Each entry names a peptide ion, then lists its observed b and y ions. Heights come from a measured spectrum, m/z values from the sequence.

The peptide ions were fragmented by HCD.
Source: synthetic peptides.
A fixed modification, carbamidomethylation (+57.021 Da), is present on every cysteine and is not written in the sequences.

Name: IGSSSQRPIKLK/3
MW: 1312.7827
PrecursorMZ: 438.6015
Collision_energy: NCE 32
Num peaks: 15
147.113 12 y1
171.113 8 b2
260.197 13 y2
388.292 3 y3
485.314 3 y8^2
527.804 17 b10^2
528.830 7 y9^2
572.346 21 y10^2
598.429 3 y5
600.857 100 y11^2
754.530 1 y6
813.421 7 b8
969.620 2 y8
1054.600 7 b10
1056.652 2 y9

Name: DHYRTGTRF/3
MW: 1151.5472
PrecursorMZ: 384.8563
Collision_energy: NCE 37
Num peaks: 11
166.086 12 y1
253.093 61 b2
286.632 2 b4^2
322.187 6 y2
369.206 14 y6^2
416.156 3 b3
423.235 10 y3
450.738 100 y7^2
480.257 39 y4
519.267 7 y8^2
581.304 37 y5

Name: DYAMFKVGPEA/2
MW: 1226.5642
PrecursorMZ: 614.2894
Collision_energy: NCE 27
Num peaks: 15
279.098 96 b2
316.150 13 y3
350.135 100 b3
373.172 12 y4
439.726 4 y8^2
472.240 15 y5
475.244 2 y9^2
481.175 9 b4
600.335 33 y6
628.244 5 b5
747.404 97 y7
855.407 5 b7
878.444 66 y8
912.428 5 b8
949.481 72 y9

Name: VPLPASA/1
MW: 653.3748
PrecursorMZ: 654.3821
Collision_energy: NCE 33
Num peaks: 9
177.087 9 y2
197.128 30 b2
248.124 6 y3
310.213 9 b3
345.177 100 y4
407.265 5 b4
458.261 8 y5
478.302 4 b5
555.314 9 y6

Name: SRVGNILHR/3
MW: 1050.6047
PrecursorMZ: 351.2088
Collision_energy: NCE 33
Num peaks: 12
156.593 8 y2^2
175.119 66 y1
213.135 3 y3^2
244.140 15 b2
257.640 1 b5^2
312.178 69 y2
343.209 3 b3
400.230 18 b4
425.262 48 y3
514.273 100 b5
538.346 4 y4
627.357 9 b6

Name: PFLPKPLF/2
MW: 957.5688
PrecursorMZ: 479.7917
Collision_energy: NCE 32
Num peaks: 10
166.086 46 y1
245.128 100 b2
279.170 15 y2
358.213 15 b3
376.223 99 y3
455.265 10 b4
504.318 23 y4
601.371 58 y5
714.455 36 y6
861.523 19 y7

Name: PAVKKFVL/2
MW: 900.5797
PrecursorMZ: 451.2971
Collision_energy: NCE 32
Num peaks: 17
132.102 33 y1
169.097 100 b2
231.170 21 y2
262.681 6 b5^2
268.166 24 b3
336.216 23 b6^2
367.252 7 y6^2
378.239 2 y3
385.750 78 b7^2
396.261 11 b4
402.771 19 y7^2
506.334 38 y4
524.355 15 b5
634.429 38 y5
733.497 37 y6
770.492 12 b7
804.534 33 y7

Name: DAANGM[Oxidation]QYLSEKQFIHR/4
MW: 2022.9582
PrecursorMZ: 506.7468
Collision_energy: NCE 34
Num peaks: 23
156.593 6 y2^2
175.119 97 y1
187.071 100 b2
258.108 14 b3
312.178 40 y2
350.698 6 y5^2
414.746 26 y6^2
425.262 31 y3
429.173 9 b5
479.267 14 y7^2
522.783 80 y8^2
532.605 3 y12^3
551.612 9 y13^3
572.330 40 y4
579.325 74 y9^2
660.857 40 y10^2
700.389 31 y5
724.886 26 y11^2
798.404 6 y12^2
826.914 14 y13^2
828.484 11 y6
957.526 3 y7
1044.558 9 y8

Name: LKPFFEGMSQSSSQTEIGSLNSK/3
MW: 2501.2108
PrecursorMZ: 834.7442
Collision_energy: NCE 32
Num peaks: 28
147.113 7 y1
234.145 17 y2
242.186 27 b2
303.166 3 y6^2
348.188 30 y3
461.272 13 y4
519.260 2 b9^2
548.304 21 y5
583.289 5 b10^2
605.325 100 y6
718.409 66 y7
762.419 6 b6
819.440 6 b7
847.452 38 y8
948.500 58 y9
950.480 12 b8
1037.512 12 b9
1076.558 11 y10
1131.023 2 y21^2
1163.590 17 y11
1165.571 8 b10
1250.622 8 y12
1252.603 6 b11
1337.654 14 y13
1339.635 4 b12
1426.667 5 b13
1552.745 3 y15
1554.726 2 b14

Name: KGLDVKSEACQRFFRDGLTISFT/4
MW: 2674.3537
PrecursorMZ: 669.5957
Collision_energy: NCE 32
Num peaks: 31
120.066 77 y1
186.124 2 b2
267.134 31 y2
299.208 5 b3
354.166 1 y3
414.235 24 b4
513.303 8 b5
608.318 1 b15^3
641.398 4 b6
646.660 21 b16^3
703.362 2 b18^3
737.044 27 b19^3
738.403 2 y7
754.716 2 y19^3
760.388 7 b13^2
774.739 29 b20^3
793.058 4 y20^3
794.418 15 y13^2
803.750 100 b21^3
849.760 3 y22^3
852.772 18 b22^3
853.430 19 y8
857.473 2 b8
909.951 2 y15^2
969.486 4 b16^2
974.473 2 y16^2
1017.989 6 y17^2
1082.036 1 y18^2
1105.063 2 b19^2
1161.605 1 b20^2
1205.121 2 b21^2

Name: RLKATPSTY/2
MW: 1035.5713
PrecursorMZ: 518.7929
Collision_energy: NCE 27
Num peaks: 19
182.081 34 y1
270.192 4 b2
283.129 71 y2
285.690 2 b5^2
334.216 18 b6^2
370.161 3 y3
377.732 41 b7^2
398.287 9 b3
428.256 100 b8^2
467.214 67 y4
469.325 14 b4
568.261 9 y5
570.372 88 b5
639.298 1 y6
667.425 5 b6
754.457 52 b7
767.393 2 y7
855.505 17 b8
880.477 1 y8